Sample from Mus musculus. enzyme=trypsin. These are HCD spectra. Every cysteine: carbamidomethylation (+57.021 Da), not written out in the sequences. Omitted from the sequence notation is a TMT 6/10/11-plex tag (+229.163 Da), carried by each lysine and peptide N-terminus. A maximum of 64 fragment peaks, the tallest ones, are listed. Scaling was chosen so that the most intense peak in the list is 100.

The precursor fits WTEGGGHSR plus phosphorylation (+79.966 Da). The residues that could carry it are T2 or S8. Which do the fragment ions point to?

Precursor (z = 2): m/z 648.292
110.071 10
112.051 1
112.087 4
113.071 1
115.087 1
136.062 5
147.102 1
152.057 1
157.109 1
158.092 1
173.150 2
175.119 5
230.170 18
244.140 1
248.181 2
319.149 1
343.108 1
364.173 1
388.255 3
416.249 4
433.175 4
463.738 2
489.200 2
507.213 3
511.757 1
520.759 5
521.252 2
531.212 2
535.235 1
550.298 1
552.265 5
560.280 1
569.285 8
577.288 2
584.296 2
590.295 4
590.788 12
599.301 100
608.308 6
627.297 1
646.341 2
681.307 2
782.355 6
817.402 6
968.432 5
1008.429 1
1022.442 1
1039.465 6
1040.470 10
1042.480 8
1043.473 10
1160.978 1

The site of modification is S8; the peptide is WTEGGGHS(+79.97)R. Judged by b(3) at 646.341 and b(6) at 817.402, the fit is to S8 and not to T2.

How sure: 0.99
Ion assignments:
imm(H): 110.07
imm(R-17): 112.09
y(1)-18: 157.11
y(1)-17: 158.09
y(1): 175.12
cleaved tag: 230.17
y(2)-98: 244.14
a(1): 388.26
b(1): 416.25
y(6)-98: 552.27
prec-98(2+): 599.30
b(3): 646.34
y(7)-98: 681.31
y(8)-98: 782.36
b(6): 817.40